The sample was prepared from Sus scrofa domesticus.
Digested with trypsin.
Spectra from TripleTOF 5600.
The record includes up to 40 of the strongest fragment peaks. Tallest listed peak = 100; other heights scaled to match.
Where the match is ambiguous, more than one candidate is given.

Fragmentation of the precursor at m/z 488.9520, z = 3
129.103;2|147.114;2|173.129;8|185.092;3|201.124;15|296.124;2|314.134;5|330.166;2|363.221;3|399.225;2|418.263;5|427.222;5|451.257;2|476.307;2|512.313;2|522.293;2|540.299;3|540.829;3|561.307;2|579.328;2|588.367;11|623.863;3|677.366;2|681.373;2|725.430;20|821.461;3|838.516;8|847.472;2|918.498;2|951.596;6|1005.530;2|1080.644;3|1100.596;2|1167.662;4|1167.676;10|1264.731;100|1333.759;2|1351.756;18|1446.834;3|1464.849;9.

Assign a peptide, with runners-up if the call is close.
ISPSELLHGIASLK (confident, 99%)

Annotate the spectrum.
* 129.103 = y1-H2O
* 147.114 = y1
* 173.129 = a2
* 185.092 = internal SP
* 201.124 = b2
* 296.124 = internal PSE-H2O
* 314.134 = internal PSE
* 330.166 = internal SEL
* 363.221 = y7^2
* 418.263 = y4
* 427.222 = internal PSEL
* 451.257 = y13^3
* 476.307 = y9^2
* 540.829 = y10^2
* 588.367 = y6
* 623.863 = y12-H2O^2
* 677.366 = internal PSELLH
* 725.430 = y7
* 838.516 = y8
* 951.596 = y9
* 1080.644 = y10
* 1100.596 = b11-H2O
* 1167.676 = y11
* 1264.731 = y12
* 1333.759 = y13-H2O
* 1351.756 = y13
* 1464.849 = precursor